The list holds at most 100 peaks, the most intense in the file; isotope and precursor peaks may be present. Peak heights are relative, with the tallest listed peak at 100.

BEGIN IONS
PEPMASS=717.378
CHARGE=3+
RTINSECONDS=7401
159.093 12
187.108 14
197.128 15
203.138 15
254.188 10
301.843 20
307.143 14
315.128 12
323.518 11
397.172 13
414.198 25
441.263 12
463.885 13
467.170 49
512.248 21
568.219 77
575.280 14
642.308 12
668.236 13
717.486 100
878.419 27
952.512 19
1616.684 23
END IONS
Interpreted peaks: 159.093 is W immonium | 187.108 is a2 | 203.138 is y2 | 575.280 is y6 | 642.308 is b6
Peptide matches: {"DVLGQEPIVLPLWDPMGSLA": 0.60}

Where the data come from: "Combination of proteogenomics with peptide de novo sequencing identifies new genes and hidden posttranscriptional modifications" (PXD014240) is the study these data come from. The biological material was derived from Sordaria macrospora. Recorded for this sample: strain: R19027 (wild type); genotype: wild type; genome: PRJNA391581; material: mycelium; time: 7 days; medium: BMM liquid medium; method: trypsin digestion, pH 8. Digestion was done with trypsin.